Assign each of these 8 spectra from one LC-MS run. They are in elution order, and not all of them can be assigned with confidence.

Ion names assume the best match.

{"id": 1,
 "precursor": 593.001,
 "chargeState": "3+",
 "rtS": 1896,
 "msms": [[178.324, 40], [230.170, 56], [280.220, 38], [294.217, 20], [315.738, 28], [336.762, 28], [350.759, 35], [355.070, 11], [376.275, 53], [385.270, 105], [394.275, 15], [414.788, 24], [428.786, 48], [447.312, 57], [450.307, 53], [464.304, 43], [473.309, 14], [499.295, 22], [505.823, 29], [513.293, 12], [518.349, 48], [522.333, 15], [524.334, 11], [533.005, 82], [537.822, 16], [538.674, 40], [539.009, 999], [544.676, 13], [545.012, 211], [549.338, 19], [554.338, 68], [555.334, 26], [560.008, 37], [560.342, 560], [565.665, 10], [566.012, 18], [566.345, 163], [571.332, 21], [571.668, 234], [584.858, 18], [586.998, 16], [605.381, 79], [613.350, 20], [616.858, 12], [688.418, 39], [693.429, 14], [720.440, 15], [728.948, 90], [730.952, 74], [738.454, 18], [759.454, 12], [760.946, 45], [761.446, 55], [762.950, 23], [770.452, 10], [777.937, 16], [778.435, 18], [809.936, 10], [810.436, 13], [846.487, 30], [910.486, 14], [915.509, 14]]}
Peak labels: 376.275 = y1; 447.312 = y2; 518.349 = y3; 605.381 = y4; 910.486 = y7; 294.217 = b1++; 350.759 = b2++; 513.293 = b5++; 688.418 = y5-CH4SO; 759.454 = y6-CH4SO; 846.487 = y7-CH4SO; 385.270 = b3-H3PO4++; 428.786 = b4-H3PO4++; 464.304 = b5-H3PO4++; 537.822 = b6-H3PO4++; 616.858 = b8-H3PO4++; 560.342 = precursor-H3PO4+++; 571.668 = precursor-CH4SO+++; 586.998 = precursor-H2O+++; 230.170 = cleaved tag
Likeliest peptide: (tmt)-K(tmt)LS(ph)SAM(ox)SAAK(tmt), probability 95%

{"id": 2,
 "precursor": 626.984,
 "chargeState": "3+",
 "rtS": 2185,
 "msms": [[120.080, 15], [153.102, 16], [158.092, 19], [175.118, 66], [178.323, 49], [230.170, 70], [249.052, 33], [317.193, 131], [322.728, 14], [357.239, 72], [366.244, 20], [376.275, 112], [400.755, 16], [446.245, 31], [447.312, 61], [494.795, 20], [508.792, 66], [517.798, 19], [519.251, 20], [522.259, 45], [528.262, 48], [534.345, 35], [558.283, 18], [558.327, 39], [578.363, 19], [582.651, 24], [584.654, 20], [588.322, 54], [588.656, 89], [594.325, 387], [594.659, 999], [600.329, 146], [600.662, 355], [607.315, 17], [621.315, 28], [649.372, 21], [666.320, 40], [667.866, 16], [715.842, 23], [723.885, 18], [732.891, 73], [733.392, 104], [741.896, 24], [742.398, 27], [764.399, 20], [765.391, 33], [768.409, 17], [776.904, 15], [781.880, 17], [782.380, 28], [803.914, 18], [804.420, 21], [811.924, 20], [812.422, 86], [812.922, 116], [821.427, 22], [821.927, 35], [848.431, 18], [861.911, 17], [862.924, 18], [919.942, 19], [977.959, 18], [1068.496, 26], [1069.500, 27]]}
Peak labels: 175.118 = y1; 317.193 = y3; 519.251 = y5; 666.320 = y6; 765.391 = y7; 1068.496 = y10; 322.728 = b2++; 607.315 = b7++; 781.880 = b10++; 158.092 = y1-NH3; 357.239 = b3-H3PO4++; 400.755 = b4-H3PO4++; 508.792 = b6-H3PO4++; 558.327 = b7-H3PO4++; 732.891 = b10-H3PO4++; 768.409 = b11-H3PO4++; 594.325 = precursor-H3PO4+++; 120.080 = imm(F); 230.170 = cleaved tag; 733.392 = b10-H3PO4++ iso1; 782.380 = b10++ iso1; 1069.500 = y10 iso1
Likeliest peptide: (tmt)-K(tmt)GS(ph)SSEVFSDAAR, probability 95%

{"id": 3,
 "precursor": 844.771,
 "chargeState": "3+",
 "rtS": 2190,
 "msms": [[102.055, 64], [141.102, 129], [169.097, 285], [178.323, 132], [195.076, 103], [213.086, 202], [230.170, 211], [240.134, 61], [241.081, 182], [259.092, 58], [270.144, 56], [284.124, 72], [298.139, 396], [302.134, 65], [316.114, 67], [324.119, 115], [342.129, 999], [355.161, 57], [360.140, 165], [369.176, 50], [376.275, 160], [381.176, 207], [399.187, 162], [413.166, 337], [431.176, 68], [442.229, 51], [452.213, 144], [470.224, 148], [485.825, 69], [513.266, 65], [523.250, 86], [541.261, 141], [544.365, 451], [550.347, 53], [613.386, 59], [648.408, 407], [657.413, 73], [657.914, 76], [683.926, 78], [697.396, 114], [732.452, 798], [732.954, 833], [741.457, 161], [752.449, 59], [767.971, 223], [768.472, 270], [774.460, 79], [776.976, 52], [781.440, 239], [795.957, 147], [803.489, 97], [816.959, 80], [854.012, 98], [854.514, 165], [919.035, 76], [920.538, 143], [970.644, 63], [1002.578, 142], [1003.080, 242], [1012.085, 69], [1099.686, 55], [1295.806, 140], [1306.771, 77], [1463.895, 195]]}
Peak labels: 376.275 = y1; 544.365 = y3; 697.396 = y8++; 781.440 = y10++; 816.959 = y11++; 259.092 = b2; 360.140 = b3; 431.176 = b4; 613.386 = y4-H3PO4; 970.644 = y5-H3PO4; 485.825 = y5-H3PO4++; 1099.686 = y6-H3PO4; 550.347 = y6-H3PO4++; 1295.806 = y8-H3PO4; 648.408 = y8-H3PO4++; 683.926 = y9-H3PO4++; 1463.895 = y10-H3PO4; 732.452 = y10-H3PO4++; 767.971 = y11-H3PO4++; 803.489 = y12-H3PO4++; 854.012 = y13-H3PO4++; 1002.578 = y16-H3PO4++; 241.081 = b2-H2O; 342.129 = b3-H2O; 413.166 = b4-H2O; 102.055 = a1; 141.102 = internal AP-CO; 169.097 = internal AP; 240.134 = internal APA; 270.144 = internal TAP; 284.124 = internal ETA-H2O; 298.139 = internal PAE; 302.134 = internal ETA; 369.176 = internal APAE; 399.187 = internal ETAP; 470.224 = internal PAETA; 541.261 = internal PAETAA; 230.170 = cleaved tag; 732.954 = y10-H3PO4++ iso1; 768.472 = y11-H3PO4++ iso1; 854.514 = y13-H3PO4++ iso1; 1003.080 = y16-H3PO4++ iso1
Likeliest peptide: (ac)-SETAPAETAAPAPVEK(tmt)S(ph)PAK(tmt), probability 99%

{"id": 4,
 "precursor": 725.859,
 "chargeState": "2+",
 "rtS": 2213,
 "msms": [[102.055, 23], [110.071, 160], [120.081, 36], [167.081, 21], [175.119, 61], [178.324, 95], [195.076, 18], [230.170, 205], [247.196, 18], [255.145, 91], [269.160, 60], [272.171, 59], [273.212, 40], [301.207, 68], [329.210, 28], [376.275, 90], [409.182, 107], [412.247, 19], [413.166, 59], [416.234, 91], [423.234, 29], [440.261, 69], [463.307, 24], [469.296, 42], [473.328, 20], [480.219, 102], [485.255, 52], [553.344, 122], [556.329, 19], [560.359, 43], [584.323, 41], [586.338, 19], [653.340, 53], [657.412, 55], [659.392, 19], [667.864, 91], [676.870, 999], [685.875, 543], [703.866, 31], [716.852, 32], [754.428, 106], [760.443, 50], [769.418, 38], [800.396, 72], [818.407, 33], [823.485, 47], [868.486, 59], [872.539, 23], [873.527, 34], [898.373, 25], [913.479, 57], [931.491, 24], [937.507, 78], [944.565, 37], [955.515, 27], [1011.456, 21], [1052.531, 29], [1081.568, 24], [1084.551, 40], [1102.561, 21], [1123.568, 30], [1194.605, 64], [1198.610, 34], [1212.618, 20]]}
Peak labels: 175.119 = y1; 272.171 = y2; 440.261 = y4; 553.344 = y5; 769.418 = y7; 868.486 = y8; 301.207 = b1; 416.234 = b2; 898.373 = b6; 1011.456 = b7; 255.145 = y2-NH3; 423.234 = y4-NH3; 937.507 = y9-H3PO4; 1052.531 = y10-H3PO4; 485.255 = b3-H3PO4; 584.323 = b4-H3PO4; 800.396 = b6-H3PO4; 913.479 = b7-H3PO4; 1081.568 = b9-H3PO4; 273.212 = a1; 676.870 = precursor-H3PO4++; 716.852 = precursor-H2O++; 102.055 = imm(E); 230.170 = cleaved tag
Likeliest peptide: (tmt)-ADS(ph)VSELPAPR, probability 99%

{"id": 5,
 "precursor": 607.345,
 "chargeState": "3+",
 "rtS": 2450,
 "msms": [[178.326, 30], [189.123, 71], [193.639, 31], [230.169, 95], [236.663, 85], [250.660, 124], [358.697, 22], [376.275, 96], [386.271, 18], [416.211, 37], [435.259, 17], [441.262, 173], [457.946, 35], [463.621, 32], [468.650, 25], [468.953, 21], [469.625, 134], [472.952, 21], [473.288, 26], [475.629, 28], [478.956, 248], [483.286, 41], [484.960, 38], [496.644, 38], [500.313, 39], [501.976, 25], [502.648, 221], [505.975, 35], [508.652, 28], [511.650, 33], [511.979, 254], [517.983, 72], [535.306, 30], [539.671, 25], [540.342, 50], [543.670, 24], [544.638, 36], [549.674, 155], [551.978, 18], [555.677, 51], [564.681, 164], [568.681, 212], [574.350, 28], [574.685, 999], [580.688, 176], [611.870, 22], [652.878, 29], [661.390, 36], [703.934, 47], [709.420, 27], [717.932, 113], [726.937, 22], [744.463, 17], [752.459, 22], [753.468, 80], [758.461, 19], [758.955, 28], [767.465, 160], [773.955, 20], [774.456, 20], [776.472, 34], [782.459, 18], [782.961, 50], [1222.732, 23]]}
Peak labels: 189.123 = y2; 386.271 = b1; 193.639 = b1++; 500.313 = b2; 250.660 = b2++; 1222.732 = y11-H3PO4; 611.870 = y11-H3PO4++; 483.286 = b2-NH3; 661.390 = b9-H3PO4++; 717.932 = b10-H3PO4++; 767.465 = b11-H3PO4++; 574.685 = precursor-H3PO4+++; 230.169 = cleaved tag
Likeliest peptide: (tmt)-RNPPGGK(tmt)SS(ph)LVLG, probability 55% / (tmt)-RNPPGGK(tmt)S(ph)SLVLG, probability 40%

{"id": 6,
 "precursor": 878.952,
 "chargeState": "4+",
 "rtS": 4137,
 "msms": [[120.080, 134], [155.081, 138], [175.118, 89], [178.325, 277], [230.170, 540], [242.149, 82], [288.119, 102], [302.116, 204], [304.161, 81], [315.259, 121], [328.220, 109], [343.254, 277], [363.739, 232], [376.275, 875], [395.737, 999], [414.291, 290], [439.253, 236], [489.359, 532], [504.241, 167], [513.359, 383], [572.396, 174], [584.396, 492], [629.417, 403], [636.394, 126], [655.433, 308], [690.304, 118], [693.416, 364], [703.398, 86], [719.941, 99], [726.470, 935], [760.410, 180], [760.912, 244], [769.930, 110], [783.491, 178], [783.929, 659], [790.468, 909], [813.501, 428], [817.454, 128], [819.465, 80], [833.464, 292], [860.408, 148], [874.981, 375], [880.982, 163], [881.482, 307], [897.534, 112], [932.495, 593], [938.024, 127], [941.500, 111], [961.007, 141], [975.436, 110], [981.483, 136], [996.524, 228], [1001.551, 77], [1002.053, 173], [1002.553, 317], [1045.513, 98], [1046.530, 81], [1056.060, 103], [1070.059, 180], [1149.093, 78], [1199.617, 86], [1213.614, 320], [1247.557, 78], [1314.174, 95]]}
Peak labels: 376.275 = y1; 489.359 = y2; 636.394 = y3; 693.416 = y4; 790.468 = y5; 395.737 = y5++; 439.253 = y6++; 343.254 = b1; 414.291 = b2; 513.359 = b3; 584.396 = b4; 655.433 = b5; 783.491 = b6; 897.534 = b7; 1046.530 = b8; 783.929 = b10++; 833.464 = b11++; 572.396 = y3-CH4SO; 629.417 = y4-CH4SO; 726.470 = y5-CH4SO; 363.739 = y5-CH4SO++; 813.501 = y6-CH4SO; 874.981 = b12-H3PO4++; 315.259 = a1; 155.081 = internal PG; 242.149 = internal AVA; 288.119 = internal TGE; 302.116 = internal PGM(ox); 120.080 = imm(F); 230.170 = cleaved tag
Likeliest peptide: (tmt)-IAVAAQNC(mmts)YK(tmt)VT(ph)NGAFTGEISPGM(ox)IK(tmt), probability 50% / (tmt)-IAVAAQNC(mmts)YK(tmt)VTNGAFTGEIS(ph)PGM(ox)IK(tmt), probability 30% / (tmt)-IAVAAQNC(mmts)YK(tmt)VTNGAFT(ph)GEISPGM(ox)IK(tmt), probability 15%

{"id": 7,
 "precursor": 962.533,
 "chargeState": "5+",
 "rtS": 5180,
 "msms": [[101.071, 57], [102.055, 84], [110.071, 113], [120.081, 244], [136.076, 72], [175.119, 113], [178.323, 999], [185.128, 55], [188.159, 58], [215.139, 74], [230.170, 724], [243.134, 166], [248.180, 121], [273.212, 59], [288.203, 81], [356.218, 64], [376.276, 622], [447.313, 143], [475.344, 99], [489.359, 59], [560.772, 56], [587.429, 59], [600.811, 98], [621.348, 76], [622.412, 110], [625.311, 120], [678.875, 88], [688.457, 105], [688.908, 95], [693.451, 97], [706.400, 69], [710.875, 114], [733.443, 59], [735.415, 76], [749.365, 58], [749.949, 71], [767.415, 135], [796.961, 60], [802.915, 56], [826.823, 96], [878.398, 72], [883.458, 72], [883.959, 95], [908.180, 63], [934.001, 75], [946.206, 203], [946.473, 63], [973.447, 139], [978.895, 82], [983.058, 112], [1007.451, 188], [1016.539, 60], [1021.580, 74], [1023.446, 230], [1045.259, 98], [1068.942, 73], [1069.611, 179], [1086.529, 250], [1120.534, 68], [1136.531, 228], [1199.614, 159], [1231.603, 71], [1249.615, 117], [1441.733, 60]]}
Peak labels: 376.276 = y1; 447.313 = y2; 688.457 = y5; 688.908 = y9++; 983.058 = y15++; 826.823 = y18+++; 908.180 = y20+++; 978.895 = y22+++; 1021.580 = y23+++; 1045.259 = y24+++; 1068.942 = y25+++; 356.218 = internal ELI; 101.071 = imm(Q); 102.055 = imm(E); 120.081 = imm(F); 230.170 = cleaved tag
Likeliest peptide: (tmt)-QFEMEELILELAAQVLEDK(tmt)GVGFGLVDSEK(tmt)DAAVAK(tmt), probability 90%

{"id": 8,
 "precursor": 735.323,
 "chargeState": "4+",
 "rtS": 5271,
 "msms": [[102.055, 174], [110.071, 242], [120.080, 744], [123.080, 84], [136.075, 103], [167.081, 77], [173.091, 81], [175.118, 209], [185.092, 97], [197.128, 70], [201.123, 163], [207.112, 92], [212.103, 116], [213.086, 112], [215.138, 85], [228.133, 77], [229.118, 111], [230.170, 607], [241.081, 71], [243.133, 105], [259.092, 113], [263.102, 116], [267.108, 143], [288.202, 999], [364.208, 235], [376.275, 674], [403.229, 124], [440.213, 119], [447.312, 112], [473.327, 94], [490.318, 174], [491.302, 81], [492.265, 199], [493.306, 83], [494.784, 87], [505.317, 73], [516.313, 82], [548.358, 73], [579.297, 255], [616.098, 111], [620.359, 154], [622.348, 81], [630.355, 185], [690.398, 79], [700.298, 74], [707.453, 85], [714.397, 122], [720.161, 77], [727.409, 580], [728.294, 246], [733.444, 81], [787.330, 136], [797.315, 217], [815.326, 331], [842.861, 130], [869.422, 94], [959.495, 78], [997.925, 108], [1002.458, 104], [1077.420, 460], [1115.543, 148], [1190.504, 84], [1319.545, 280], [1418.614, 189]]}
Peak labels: 175.118 = y1; 288.202 = y2; 403.229 = y3; 516.313 = y4; 630.355 = y5; 727.409 = y6; 364.208 = y6++; 787.330 = y20+++; 492.265 = b2; 579.297 = b3; 728.294 = b4; 815.326 = b5; 1077.420 = b7; 1190.504 = b8; 1319.545 = b9; 1418.614 = b10; 842.861 = b12++; 797.315 = b5-H2O; 700.298 = a4; 201.123 = internal DL-CO; 212.103 = internal PN; 215.138 = internal LE-CO; 228.133 = internal NI; 229.118 = internal DL; 243.133 = internal LE; 263.102 = internal FD; 267.108 = internal HE; 440.213 = internal PNID; 102.055 = imm(E); 110.071 = imm(H); 120.080 = imm(F); 230.170 = cleaved tag
Likeliest peptide: (tmt)-FDSC(mmts)SFDLEVHESTGTT(ph)PNIDIR, probability 40% / (tmt)-FDSC(mmts)SFDLEVHES(ph)TGTTPNIDIR, probability 25% / (tmt)-FDSC(mmts)SFDLEVHEST(ph)GTTPNIDIR, probability 15% / (tmt)-FDSC(mmts)SFDLEVHESTGT(ph)TPNIDIR, probability 15%

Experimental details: Origin (species): Mus musculus. Conditions of this sample: strain: C57BL/6J; material: quadriceps muscle; extract: TiO2 phosphopeptide enrichment (acetyl-lysine flow-through); sex: female; mixed groups: young, aged, aged + Corylin, pooled reference. Protein cleavage by trypsin. The mass spectrometer was Orbitrap Fusion Lumos.